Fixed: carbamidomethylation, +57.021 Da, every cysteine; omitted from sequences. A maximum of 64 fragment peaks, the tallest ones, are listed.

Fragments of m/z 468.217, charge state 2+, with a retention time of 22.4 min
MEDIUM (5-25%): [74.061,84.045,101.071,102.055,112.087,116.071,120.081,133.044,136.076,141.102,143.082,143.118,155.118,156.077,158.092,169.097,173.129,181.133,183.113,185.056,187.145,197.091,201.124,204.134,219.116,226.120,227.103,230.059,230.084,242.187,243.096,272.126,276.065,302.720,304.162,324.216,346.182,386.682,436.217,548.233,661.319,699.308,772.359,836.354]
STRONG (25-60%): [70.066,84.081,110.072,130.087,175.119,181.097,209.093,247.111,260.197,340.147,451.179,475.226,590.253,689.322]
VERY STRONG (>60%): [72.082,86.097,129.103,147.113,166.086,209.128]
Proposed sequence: VM(ox)VDENGR
Certainty: 0.99
Also possible: none
Molecular formula: C36H62N12O15S
Matched intensity: 26%
Cleavages seen: 6 of 7
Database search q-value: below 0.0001
Protein: Polyadenylate-binding protein (pab-2, Q19579)
Organism: Caenorhabditis elegans
Observed mass: 934.419 Da
Annotation:
- imm. V, 72.082
- imm. E-H2O, 84.045
- imm. E, 102.055
- imm. R-NH3, 112.087
- y1-NH3, 158.092
- y1, 175.119
- b2-CH4SO, 183.113
- a2, 219.116
- b2, 247.111
- b3, 346.182
- prec-CH4SO++, 436.217
- y4, 475.226
- b5, 590.253
- y6, 689.322
- y7-CH4SO, 772.359
- y7, 836.354

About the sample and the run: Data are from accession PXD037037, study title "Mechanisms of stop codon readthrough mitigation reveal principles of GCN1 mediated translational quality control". Species in the dataset: Caenorhabditis elegans and Homo sapiens. Proteins were digested with trypsin. Recorded with HCD fragmentation (instrument: Q Exactive HF).